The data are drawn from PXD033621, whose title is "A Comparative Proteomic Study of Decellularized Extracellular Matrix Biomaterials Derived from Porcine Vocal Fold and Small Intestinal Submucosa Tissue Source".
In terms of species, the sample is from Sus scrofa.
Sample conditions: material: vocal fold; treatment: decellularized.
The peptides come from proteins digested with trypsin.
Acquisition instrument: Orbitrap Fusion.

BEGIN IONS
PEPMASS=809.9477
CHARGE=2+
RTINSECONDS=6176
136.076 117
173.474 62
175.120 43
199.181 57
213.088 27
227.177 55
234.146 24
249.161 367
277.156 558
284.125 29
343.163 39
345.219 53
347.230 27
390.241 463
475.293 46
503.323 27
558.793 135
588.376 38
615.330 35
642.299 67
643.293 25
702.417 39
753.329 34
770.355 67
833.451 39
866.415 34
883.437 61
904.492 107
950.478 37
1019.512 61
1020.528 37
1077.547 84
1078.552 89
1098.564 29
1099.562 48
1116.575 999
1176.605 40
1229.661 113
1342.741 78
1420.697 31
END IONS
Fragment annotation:
imm Y	136.076
internal-IL-28	199.181
internal-PD	213.088
internal-IL	227.177
y2	234.146
a2	249.161
b2	277.156
internal-PDA	284.125
y3	347.230
b3	390.241
y4	475.293
b4	503.323
y10^2+	558.793
y5	588.376
y11^2+	615.330
y6	702.417
y7	833.451
y8	904.492
y9	1019.512
y10-18	1098.564
y10-17	1099.562
y10	1116.575
y11	1229.661
y12	1342.741
Peptide: YILLPDAMNIQLSK [0.99]
Monoisotopic mass: 1617.8800 Da
Mass error: +0.5 ppm
Share of listed intensity explained: 81%
Bond coverage: 11 of 13
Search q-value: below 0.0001
Order taken from the database: Y1-I2, S13-K14